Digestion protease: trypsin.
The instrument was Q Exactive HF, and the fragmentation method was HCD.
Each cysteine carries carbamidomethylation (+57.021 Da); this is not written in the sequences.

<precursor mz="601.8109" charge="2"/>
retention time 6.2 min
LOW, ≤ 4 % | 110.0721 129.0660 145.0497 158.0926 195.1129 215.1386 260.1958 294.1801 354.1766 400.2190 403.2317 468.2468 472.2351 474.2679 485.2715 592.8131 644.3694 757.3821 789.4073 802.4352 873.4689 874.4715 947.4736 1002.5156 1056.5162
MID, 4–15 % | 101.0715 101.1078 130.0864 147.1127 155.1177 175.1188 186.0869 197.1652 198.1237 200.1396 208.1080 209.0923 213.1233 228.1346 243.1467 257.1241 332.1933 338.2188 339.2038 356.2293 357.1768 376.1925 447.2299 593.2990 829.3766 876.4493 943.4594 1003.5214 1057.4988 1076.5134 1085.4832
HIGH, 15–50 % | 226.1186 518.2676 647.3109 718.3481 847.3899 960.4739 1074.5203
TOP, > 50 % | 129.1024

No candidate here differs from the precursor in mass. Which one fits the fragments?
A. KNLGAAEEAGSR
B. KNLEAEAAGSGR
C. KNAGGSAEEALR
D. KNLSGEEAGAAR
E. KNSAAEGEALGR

KNLEAEAAGSGR, candidate B. Matching the b and y ions to the spectrum gives 6 for A, 12 for B, 4 for C, 6 for D and 4 for E.

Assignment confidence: 99%
Peak labels:
101.0715 → internal AG-CO
101.1078 → a1
129.0660 → internal AG
158.0926 → y1-NH3
175.1188 → y1
200.1396 → internal NL-CO
226.1186 → b2-NH3
228.1346 → internal NL
243.1467 → b2
338.2188 → b3-H2O
339.2038 → b3-NH3
356.2293 → b3
357.1768 → internal NLE
376.1925 → y4
447.2299 → y5
468.2468 → b4-NH3
485.2715 → b4
518.2676 → y6
593.2990 → prec-NH3++
647.3109 → y7
718.3481 → y8
829.3766 → y9-H2O
847.3899 → y9
960.4739 → y10
1057.4988 → y11-NH3
1074.5203 → y11